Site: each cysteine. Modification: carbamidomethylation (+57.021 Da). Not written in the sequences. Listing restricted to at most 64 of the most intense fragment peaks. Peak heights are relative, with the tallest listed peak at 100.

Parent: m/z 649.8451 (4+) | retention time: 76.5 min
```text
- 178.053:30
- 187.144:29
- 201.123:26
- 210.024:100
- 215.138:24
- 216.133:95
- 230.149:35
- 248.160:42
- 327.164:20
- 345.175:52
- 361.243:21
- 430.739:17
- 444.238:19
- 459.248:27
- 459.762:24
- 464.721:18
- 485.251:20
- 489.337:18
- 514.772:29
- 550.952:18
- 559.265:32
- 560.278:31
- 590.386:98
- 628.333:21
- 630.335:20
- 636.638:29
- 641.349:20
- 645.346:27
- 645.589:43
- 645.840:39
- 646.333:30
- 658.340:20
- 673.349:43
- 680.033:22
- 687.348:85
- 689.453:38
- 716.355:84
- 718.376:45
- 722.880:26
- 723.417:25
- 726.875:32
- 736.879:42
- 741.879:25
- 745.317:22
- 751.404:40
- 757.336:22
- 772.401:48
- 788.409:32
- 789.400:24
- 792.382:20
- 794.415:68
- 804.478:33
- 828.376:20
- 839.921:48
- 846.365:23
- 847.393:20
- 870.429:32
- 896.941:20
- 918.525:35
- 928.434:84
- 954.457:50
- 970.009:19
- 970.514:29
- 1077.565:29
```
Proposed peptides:
* SKEVDVSKQLHSGGPENDVTKITK | 0.99
Mods: none | Formula: C110H186N32O40 | Monoisotopic mass: 2595.3504 Da | Mass error: +0.3 ppm | Explained intensity: 56% | Bonds covered: 15 of 23 | Residues whose order the peaks leave open: S1-K2, S7-L10, S12-G14, P15-E16, T23-K24
Fragment matches: 187.14 internal-IT-28; 201.12 internal-VT; 215.14 internal-IT; 216.13 b2; 230.15 y2-18; 248.16 y2; 327.16 b3-18; 345.18 b3; 361.24 y3; 444.24 b4; 459.76 y8^2; 489.34 y4; 559.27 b5; 560.28 b16^3; 590.39 y5; 636.64 b18^3; 645.35 p-18^4; 645.59 p-17^4; 645.84 p-17^4+i; 658.34 b6; 673.35 y13^2; 680.03 y19^3; 689.45 y6; 718.38 y20^3; 726.88 b14^2; 741.88 y14^2; 751.40 y21^3; 794.42 y22^3; 804.48 y7; 839.92 b16^2; 896.94 b17^2; 918.53 y8; 954.46 b18^2; 970.01 y18^2; 970.51 y18^2+i

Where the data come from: Organisms in this study: Homo sapiens and Mus musculus. Digestion enzyme: trypsin. Mass spectrometer: Q Exactive.